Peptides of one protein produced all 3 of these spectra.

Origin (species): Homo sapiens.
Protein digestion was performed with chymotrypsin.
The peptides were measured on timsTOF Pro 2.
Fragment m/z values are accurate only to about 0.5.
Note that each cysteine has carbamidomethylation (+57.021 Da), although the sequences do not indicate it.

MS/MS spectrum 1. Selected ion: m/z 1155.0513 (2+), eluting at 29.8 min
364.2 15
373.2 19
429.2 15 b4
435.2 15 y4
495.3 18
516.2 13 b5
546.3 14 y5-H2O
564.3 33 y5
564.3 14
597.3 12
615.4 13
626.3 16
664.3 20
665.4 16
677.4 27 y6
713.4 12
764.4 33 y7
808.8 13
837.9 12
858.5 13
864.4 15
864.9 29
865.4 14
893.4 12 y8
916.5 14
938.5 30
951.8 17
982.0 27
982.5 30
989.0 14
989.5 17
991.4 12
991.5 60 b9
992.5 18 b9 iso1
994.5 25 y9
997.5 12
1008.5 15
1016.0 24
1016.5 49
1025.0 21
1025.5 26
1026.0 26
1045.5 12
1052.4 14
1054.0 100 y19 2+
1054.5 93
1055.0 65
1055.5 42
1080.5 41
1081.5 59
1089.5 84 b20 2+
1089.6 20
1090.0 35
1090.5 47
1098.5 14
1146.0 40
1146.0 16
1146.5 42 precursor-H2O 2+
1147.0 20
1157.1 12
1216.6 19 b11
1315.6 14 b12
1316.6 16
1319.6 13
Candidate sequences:
1) TTPESFEKAPQVTESIESSEL (confidence 99%)

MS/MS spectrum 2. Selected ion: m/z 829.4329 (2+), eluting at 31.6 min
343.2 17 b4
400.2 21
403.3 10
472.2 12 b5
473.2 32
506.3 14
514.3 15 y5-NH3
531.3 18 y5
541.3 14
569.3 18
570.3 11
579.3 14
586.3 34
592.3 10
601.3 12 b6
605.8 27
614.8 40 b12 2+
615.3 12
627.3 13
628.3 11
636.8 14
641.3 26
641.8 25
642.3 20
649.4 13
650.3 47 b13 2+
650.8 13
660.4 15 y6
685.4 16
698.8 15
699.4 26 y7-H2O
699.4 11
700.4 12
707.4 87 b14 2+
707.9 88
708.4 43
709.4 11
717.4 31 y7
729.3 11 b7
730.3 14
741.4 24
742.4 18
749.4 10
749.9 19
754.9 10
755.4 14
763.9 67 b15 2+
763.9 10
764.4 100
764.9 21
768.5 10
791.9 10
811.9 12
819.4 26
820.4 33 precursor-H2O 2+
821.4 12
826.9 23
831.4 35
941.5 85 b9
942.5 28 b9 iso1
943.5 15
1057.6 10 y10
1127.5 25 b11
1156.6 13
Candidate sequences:
1) AAAEEEKVLGETANIL (confidence 99%)

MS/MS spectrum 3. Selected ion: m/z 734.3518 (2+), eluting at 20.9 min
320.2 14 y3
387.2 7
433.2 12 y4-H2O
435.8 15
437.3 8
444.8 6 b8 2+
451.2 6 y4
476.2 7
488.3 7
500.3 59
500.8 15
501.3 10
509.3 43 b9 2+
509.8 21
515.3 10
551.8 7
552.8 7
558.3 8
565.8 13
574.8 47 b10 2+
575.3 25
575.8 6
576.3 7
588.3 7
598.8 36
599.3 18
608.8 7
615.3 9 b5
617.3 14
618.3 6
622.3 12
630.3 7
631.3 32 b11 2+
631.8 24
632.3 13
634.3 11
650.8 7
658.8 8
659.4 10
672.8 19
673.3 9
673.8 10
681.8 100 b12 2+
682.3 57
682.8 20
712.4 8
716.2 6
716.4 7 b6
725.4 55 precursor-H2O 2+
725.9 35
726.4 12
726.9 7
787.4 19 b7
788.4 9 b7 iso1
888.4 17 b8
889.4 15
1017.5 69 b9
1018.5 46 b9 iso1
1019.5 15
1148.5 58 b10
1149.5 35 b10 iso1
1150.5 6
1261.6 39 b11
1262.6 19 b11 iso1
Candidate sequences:
1) VRTEETATEMLTS (confidence 99%)

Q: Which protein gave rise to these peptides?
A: A-kinase anchor protein 12 (AKAP12, Q02952).